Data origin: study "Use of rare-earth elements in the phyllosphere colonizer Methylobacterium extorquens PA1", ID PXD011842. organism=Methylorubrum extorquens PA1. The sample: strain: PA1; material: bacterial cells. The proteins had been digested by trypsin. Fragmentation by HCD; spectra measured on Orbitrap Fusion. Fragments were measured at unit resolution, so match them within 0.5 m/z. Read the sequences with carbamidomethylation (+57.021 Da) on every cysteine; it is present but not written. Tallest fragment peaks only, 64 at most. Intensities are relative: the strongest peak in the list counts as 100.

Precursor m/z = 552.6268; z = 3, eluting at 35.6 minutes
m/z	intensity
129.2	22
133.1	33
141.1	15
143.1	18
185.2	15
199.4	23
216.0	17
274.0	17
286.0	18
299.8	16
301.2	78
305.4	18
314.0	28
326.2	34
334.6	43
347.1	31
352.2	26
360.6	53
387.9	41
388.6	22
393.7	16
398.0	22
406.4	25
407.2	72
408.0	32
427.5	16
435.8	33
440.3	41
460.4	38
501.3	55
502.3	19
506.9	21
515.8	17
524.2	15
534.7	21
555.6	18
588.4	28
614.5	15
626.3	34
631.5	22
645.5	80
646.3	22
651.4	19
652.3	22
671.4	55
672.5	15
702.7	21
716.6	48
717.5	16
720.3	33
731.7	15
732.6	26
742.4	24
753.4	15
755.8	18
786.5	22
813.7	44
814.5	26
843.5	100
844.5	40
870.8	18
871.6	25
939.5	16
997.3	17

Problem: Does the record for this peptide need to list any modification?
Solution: No, there is none to report.

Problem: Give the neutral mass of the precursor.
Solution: The m/z less the proton mass (1.00728), all multiplied by 3, is 1654.859 Da.

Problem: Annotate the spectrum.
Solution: b6++ = 314.0, b7++ = 393.7, y8++ = 407.2, y9++ = 435.8, y4 = 460.4, y10++ = 515.8, y5 = 588.4, b6 = 626.3, y6 = 645.5, y6 M+1 = 646.3, y7 = 716.6, y7 M+1 = 717.5, b15-H2O++ = 732.6, b7 = 786.5, y8 = 813.7, y8 M+1 = 814.5, b8 = 843.5, b8 M+1 = 844.5

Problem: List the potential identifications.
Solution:
1. VRGIEACGPAGQLATR [0.99]

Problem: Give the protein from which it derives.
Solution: Gamma-glutamyltransferase (KEC54_05900, A0AAX3WKK1), residues 69 to 84; the same sequence is also encoded elsewhere (other genes: 1).

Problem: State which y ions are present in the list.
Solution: y4, y5, y6, y7, y8, y9 and y10.

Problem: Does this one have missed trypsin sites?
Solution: The count is 1, after R2.